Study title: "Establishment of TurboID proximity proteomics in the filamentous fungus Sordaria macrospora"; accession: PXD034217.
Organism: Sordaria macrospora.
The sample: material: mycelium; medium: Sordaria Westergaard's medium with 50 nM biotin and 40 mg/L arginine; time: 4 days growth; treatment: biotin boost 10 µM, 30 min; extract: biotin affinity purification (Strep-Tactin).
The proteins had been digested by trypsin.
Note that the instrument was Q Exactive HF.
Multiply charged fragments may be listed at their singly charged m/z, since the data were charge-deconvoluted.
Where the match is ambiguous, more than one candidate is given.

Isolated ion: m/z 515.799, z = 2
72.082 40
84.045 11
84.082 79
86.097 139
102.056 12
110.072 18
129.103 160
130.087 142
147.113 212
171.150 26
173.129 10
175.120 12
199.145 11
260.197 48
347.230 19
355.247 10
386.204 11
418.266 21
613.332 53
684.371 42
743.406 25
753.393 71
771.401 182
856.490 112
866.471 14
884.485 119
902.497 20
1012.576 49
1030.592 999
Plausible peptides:
#1 VVREEASLK - 99%
PTMs: none
Calculated mass: 1029.5819 Da
Share of listed intensity explained: 96%
From protein: Pyruvate carboxylase (SMACR_05967, A0A8S8ZUM7)
Taxon: Sordaria macrospora
Measured neutral mass: 1029.583 Da
Ion assignments:
- y1 +K, 147.113
- y2 +L, 260.197
- y3 +S, 347.230
- y4 +A, 418.266
- b2 +VV, 199.145
- b3 +R, 355.247
- b5 +EE, 613.332
- b6 +A, 684.371
- b7 +S, 771.401
- b7^2, 386.204
- b8 +L, 884.485
- y1-H2O, 129.103
- y1-NH3, 130.087
- b7-H2O, 753.393
- b8-H2O, 866.471
- a2, 171.150
- a7, 743.406
- a8, 856.490
- prec, 1030.592
- imm. V, 72.082
- imm. E-H2O, 84.045
- imm. K-NH3, 84.082
- imm. L/I, 86.097
- imm. E, 102.056